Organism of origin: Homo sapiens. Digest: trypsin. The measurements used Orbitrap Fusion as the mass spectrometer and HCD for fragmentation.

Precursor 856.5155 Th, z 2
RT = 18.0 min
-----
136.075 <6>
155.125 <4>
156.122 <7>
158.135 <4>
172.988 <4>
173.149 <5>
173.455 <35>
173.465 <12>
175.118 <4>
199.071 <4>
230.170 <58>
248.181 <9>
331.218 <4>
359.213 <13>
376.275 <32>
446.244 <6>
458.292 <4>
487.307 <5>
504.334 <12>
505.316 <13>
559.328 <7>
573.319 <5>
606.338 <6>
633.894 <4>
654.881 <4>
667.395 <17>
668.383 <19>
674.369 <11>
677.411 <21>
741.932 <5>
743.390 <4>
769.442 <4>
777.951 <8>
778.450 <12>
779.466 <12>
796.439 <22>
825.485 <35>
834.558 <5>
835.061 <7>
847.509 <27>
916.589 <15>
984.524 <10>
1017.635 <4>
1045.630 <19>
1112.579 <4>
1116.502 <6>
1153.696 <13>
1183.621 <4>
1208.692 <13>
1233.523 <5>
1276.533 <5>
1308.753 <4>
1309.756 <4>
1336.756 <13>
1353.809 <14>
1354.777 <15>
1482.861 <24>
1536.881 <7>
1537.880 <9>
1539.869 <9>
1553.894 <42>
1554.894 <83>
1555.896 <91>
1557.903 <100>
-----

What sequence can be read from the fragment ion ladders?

The precursor is at m/z 856.5155, its charge is 2+, and its neutral mass is 1711.016 Da.

y ladder (C-terminus first), start = water + proton (19.018):
y1 376.275: +357.257 = K(+229.16)
y2 504.334: +128.059 = Q
y3 667.395: +163.061 = Y
y4 796.439: +129.044 = E
y5 1153.696: +357.257 = K(+229.16)
y7 1353.809: +200.113 = perhaps L/I + S, or T + V (order unknown)
From the end of the y ladder to the whole peptide (MH+): 358.21 = E with the terminal +229.16

b series (read from the N-terminus; start 1.007, a proton):
b1 359.213: +358.206 = E with the terminal +229.16
b2 446.244: +87.031 = S
b3 559.328: +113.084 = L/I
b4 916.589: +357.261 = K(+229.16)
b5 1045.630: +129.041 = E
b6 1208.692: +163.062 = Y
b7 1336.756: +128.064 = Q
Last b ion to MH+ minus water: 357.26 = K(+229.16)

The matched sequence, (+229.16)-ESLK(+229.16)EYQK(+229.16), has a theoretical mass of 1711.012 Da. The ladders do not distinguish L from I.

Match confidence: 0.99
Explained peaks:
m/z 230.170: tag ion
m/z 376.275: y1
m/z 847.509: precursor-H2O^2
m/z 796.439: y4
m/z 677.411: y7^2
m/z 1045.630: b5
m/z 667.395: y3
m/z 916.589: b4
m/z 1353.809: y7
m/z 359.213: b1
m/z 1336.756: b7
m/z 1153.696: y5
m/z 1208.692: b6
m/z 504.334: y2
m/z 559.328: b3
m/z 136.075: imm Y
m/z 446.244: b2
m/z 487.307: y2-NH3
m/z 1309.756: a7 M+1
m/z 1308.753: a7
m/z 331.218: a1
m/z 633.894: y6^2
m/z 1017.635: a5